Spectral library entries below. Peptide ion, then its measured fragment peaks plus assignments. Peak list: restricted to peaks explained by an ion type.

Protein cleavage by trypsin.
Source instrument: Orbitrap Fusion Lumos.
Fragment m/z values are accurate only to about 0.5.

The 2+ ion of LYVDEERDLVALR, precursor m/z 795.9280
mz 175.20, intensity 30, ann y(1)
mz 249.23, intensity 24, ann a(2)
mz 271.25, intensity 10, ann y(2)-NH3
mz 277.25, intensity 25, ann b(2)
mz 342.26, intensity 17, ann y(3)-NH3
mz 359.27, intensity 12, ann y(3)
mz 421.98, intensity 26, ann y(7)++
mz 458.50, intensity 13, ann y(4)
mz 473.34, intensity 11, ann b(4)-H2O
mz 486.36, intensity 36, ann y(8)++
mz 550.95, intensity 100, ann y(9)++
mz 553.47, intensity 9, ann y(5)-H2O
mz 571.54, intensity 59, ann y(5)
mz 658.13, intensity 16, ann y(11)++
mz 686.47, intensity 24, ann y(6)
mz 739.53, intensity 17, ann y(12)++
mz 825.55, intensity 12, ann y(7)-NH3
mz 905.59, intensity 13, ann b(7)
mz 954.59, intensity 20, ann y(8)-NH3
mz 971.54, intensity 10, ann y(8)
mz 1002.55, intensity 10, ann b(8)-H2O
mz 1020.53, intensity 80, ann b(8)
mz 1083.62, intensity 30, ann y(9)-NH3
mz 1100.61, intensity 14, ann y(9)
mz 1133.62, intensity 26, ann b(9)
mz 1198.68, intensity 70, ann y(10)-NH3
mz 1215.64, intensity 10, ann y(10) or b(10)-NH3
mz 1232.65, intensity 43, ann b(10)
mz 1297.74, intensity 58, ann y(11)-NH3
mz 1303.72, intensity 59, ann b(11)
mz 1416.76, intensity 76, ann b(12)
mz 1460.78, intensity 14, ann y(12)-NH3
Match probability: 0.99

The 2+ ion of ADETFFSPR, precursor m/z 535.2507
mz 159.14, intensity 8, ann a(2)
mz 175.18, intensity 3, ann y(1)
mz 187.18, intensity 19, ann b(2)
mz 255.21, intensity 4, ann y(2)-NH3
mz 272.25, intensity 13, ann y(2)
mz 288.19, intensity 3, ann a(3)
mz 298.22, intensity 2, ann b(3)-H2O
mz 316.21, intensity 10, ann b(3)
mz 342.23, intensity 6, ann y(3)-NH3
mz 359.28, intensity 36, ann y(3)
mz 360.18, intensity 2, ann y(3) M+1
mz 389.24, intensity 2, ann a(4)
mz 399.25, intensity 11, ann b(4)-H2O
mz 417.22, intensity 10, ann b(4)
mz 488.36, intensity 5, ann y(4)-H2O
mz 490.96, intensity 9, ann y(8)-H2O++
mz 506.36, intensity 87, ann y(4)
mz 526.22, intensity 9, ann parent-H2O++
mz 546.27, intensity 6, ann b(5)-H2O
mz 564.35, intensity 3, ann b(5)
mz 635.44, intensity 3, ann y(5)-H2O
mz 653.41, intensity 100, ann y(5)
mz 736.43, intensity 5, ann y(6)-H2O
mz 754.41, intensity 91, ann y(6)
mz 865.45, intensity 18, ann y(7)-H2O
mz 883.47, intensity 53, ann y(7)
mz 980.47, intensity 4, ann y(8)-H2O
mz 998.51, intensity 14, ann y(8)
Match probability: 0.99